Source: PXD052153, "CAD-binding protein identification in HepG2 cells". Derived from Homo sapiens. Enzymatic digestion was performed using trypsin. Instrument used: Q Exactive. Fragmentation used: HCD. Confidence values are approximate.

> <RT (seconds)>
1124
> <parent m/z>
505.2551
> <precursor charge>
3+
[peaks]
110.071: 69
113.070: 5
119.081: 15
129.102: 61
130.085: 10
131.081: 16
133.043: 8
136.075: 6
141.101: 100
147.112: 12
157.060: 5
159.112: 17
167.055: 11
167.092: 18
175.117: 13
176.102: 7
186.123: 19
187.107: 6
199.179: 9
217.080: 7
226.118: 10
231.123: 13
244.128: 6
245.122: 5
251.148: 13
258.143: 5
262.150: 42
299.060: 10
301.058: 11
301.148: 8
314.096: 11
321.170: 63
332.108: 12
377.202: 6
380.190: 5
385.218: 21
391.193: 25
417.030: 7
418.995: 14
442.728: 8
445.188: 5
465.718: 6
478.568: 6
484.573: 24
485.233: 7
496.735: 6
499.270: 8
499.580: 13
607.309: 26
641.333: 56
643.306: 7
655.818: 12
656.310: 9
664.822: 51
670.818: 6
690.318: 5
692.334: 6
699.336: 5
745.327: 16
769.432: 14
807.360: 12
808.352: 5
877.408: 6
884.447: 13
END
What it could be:
1. (cam)-KDSELDKHLESR [toss-up, 50%]
2. K(cam)DSELDKHLESR [long shot, 35%]
The peaks do not settle the modification site.
Organism: Homo sapiens; Measured neutral mass: 1512.743 Da
Fragment assignments for the first candidate:
imm H	110.071
y1	175.117
b1	186.123
int. SE	217.080
y4-17^2	244.128
y2-17	245.122
int. HL	251.148
y2	262.150
b2	301.148
int. DSE-18	314.096
y5^2	321.170
int. DSE	332.108
int. HLE	380.190
y6^2	385.218
y3	391.193
y7^2	442.728
int. DSEL	445.188
b8-18^2	496.735
y8^2	499.270
precursor-17^3	499.580
y10^2	607.309
y5	641.333
y11-18^2	655.818
y11-17^2	656.310
y11^2	664.822
b6	745.327
y6	769.432
y7	884.447